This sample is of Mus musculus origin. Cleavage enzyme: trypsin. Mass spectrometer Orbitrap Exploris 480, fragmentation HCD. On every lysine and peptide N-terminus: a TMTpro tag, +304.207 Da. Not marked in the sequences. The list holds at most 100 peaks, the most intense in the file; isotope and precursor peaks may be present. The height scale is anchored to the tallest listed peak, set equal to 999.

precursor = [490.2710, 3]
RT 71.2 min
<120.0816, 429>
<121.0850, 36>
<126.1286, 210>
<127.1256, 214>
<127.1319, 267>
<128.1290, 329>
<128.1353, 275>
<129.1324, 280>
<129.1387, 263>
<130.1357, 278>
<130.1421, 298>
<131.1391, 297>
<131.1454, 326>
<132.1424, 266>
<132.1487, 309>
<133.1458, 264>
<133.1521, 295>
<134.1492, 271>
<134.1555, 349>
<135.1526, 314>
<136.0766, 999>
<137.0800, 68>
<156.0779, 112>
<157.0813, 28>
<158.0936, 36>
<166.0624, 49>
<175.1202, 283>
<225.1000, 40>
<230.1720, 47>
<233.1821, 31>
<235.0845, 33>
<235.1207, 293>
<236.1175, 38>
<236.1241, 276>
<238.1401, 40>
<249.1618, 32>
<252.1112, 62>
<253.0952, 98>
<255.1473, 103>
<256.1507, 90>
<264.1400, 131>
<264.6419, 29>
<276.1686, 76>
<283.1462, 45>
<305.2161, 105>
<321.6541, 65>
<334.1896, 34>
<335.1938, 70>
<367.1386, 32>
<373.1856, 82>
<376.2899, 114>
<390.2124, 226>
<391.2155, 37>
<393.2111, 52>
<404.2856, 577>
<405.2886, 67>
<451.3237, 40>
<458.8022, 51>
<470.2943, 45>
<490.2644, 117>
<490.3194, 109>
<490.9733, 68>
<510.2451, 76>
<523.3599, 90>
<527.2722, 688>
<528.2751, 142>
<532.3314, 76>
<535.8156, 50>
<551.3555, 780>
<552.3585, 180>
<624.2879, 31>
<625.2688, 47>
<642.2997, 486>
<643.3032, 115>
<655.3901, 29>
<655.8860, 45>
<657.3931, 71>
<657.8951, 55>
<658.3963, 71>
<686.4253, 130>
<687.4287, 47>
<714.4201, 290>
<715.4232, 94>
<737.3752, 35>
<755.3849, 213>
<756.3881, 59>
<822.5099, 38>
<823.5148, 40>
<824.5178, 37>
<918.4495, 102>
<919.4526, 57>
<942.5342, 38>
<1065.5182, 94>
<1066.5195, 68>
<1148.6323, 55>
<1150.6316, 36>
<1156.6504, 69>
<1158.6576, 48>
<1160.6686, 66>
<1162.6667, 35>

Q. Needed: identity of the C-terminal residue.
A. R = arginine.

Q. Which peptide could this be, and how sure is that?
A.
1. VFYIDHNTR [confident]

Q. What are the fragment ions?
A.
- imm F, 120.08
- imm F M+1, 121.09
- reporter ion, 126.13
- reporter ion, 127.13
- reporter ion, 127.13
- reporter ion, 128.13
- reporter ion, 128.14
- reporter ion, 129.13
- reporter ion, 129.14
- reporter ion, 130.14
- reporter ion, 130.14
- reporter ion, 131.14
- reporter ion, 131.15
- reporter ion, 132.14
- reporter ion, 132.15
- reporter ion, 133.15
- reporter ion, 133.15
- reporter ion, 134.15
- reporter ion, 134.16
- reporter ion, 135.15
- imm Y, 136.08
- imm Y M+1, 137.08
- y(1)-NH3, 158.09
- y(1), 175.12
- internal DH-CO, 225.10
- internal HN, 252.11
- internal DH, 253.10
- y(4) 2+, 264.14
- y(4) 2+ M+1, 264.64
- y(2), 276.17
- cleaved tag, 305.22
- y(5) 2+, 321.65
- internal DHN, 367.14
- y(3)-NH3, 373.19
- a(1), 376.29
- y(3), 390.21
- y(3) M+1, 391.22
- b(1), 404.29
- b(1) M+1, 405.29
- y(4)-NH3, 510.25
- a(2), 523.36
- y(4), 527.27
- y(4) M+1, 528.28
- b(2), 551.36
- b(2) M+1, 552.36
- y(5)-H2O, 624.29
- y(5)-NH3, 625.27
- y(5), 642.30
- y(5) M+1, 643.30
- a(3), 686.43
- a(3) M+1, 687.43
- b(3), 714.42
- b(3) M+1, 715.42
- y(6)-H2O, 737.38
- y(6), 755.38
- y(6) M+1, 756.39
- y(7), 918.45
- y(7) M+1, 919.45
- b(5), 942.53
- y(8), 1065.52
- y(8) M+1, 1066.52

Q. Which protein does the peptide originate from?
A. Protein WWC2 (Wwc2, Q6NXJ0), residues 26 to 34.

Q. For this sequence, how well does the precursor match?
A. Error +7.9 ppm vs. calculated m/z 490.2671.

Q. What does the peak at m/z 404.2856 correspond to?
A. The peak at m/z 404.2856 is the ion b(1), which here means the first residue (V), charge 1+.

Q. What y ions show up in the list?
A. y1, y2, y3, y4, y5, y6, y7 and y8.